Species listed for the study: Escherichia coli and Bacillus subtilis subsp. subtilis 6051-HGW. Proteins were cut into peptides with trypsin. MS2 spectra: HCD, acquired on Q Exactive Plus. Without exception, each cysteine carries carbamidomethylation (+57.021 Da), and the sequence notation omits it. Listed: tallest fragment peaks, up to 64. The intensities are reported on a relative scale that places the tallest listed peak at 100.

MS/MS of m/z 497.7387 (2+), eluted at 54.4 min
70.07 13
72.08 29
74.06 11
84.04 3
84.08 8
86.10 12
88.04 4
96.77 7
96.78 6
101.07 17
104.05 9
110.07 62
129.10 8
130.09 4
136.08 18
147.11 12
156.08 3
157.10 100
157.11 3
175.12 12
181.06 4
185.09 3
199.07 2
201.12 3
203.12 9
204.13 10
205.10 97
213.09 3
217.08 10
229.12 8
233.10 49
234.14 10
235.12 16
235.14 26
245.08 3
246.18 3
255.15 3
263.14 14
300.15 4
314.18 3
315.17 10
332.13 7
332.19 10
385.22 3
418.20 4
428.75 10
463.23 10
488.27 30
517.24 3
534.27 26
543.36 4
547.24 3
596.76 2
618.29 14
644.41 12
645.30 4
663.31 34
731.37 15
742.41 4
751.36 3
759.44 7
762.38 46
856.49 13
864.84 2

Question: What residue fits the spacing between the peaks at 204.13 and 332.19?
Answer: The separation is 128.06, consistent with glutamine (Q) at residue mass 128.06.

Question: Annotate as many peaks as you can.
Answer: imm. V at 72.08; a1 at 74.06; imm. E-H2O at 84.04; imm. K-NH3 at 84.08; imm. Q at 101.07; imm. M at 104.05; y1-H2O at 129.10; y1-NH3 at 130.09; y1 at 147.11; int. VE-CO at 201.12; y2 at 204.13; a2 at 205.10; int. VE at 229.12; b2 at 233.10; int. VEA at 300.15; y3-H2O at 314.18; y3-NH3 at 315.17; y3 at 332.19; y4 at 463.23; y5 at 534.27; y6-H2O at 645.30; y6 at 663.31; y7 at 762.38

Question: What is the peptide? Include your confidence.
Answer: TMVEAMQGK (almost certain, 99%)